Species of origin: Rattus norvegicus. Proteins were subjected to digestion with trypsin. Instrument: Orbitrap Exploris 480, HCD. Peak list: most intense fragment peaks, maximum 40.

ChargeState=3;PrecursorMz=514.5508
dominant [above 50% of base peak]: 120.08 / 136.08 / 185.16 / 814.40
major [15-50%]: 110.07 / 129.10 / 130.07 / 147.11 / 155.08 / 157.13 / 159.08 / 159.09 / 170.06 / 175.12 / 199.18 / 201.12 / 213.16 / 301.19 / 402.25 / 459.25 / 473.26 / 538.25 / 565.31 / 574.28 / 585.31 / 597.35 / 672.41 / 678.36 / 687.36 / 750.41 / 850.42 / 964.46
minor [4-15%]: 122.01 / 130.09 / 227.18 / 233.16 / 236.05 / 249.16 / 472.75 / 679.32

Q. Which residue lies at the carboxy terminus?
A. R, arginine.

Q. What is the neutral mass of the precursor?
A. Applying (m/z − 1.00728) × 3 yields 1540.631 Da.

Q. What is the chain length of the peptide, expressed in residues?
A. 11 residues long.

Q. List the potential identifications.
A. NC[Methylthio]WQNYLDFHR (0.99)

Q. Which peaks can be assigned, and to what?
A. F immonium = 120.08 | Y immonium = 136.08 | y_1 = 175.12 | W immonium = 159.09 | H immonium = 110.07 | y_4 = 574.28 | y_8-NH3^2 = 538.25 | y_7 = 964.46 | y_3 = 459.25 | y_5 = 687.36 | y_6 = 850.42 | a_2 = 236.05